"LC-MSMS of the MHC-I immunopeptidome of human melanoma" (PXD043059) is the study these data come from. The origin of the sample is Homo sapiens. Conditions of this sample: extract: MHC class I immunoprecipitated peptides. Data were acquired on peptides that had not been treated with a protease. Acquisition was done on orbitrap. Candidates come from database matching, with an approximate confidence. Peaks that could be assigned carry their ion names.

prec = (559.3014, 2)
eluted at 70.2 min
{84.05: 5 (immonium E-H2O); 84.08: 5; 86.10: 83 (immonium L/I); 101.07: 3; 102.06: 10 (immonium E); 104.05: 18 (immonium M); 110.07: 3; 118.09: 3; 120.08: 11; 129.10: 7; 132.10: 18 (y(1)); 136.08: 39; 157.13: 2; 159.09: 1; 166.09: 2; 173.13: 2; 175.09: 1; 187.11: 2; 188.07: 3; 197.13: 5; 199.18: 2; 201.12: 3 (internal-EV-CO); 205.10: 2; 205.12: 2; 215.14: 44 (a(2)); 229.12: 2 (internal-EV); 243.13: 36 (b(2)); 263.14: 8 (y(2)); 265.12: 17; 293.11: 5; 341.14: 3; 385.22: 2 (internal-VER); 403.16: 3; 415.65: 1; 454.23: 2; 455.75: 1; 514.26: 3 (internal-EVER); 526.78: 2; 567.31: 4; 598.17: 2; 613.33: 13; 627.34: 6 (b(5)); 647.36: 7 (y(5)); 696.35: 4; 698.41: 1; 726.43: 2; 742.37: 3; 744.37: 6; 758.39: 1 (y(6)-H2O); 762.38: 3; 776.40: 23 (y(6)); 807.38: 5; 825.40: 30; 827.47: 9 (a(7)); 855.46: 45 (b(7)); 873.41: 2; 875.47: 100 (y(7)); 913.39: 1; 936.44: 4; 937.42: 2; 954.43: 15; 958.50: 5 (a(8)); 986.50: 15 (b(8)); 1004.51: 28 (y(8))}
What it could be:
#1 LEVERVEMI (very high)
Explained intensity: 67%; Cleavages seen: 7 of 8; Source protein: Growth arrest-specific protein 7 (GAS7, O60861); Residues: 411-419; Measured neutral mass: 1116.588 Da; Residues whose order the peaks leave open: V6-E7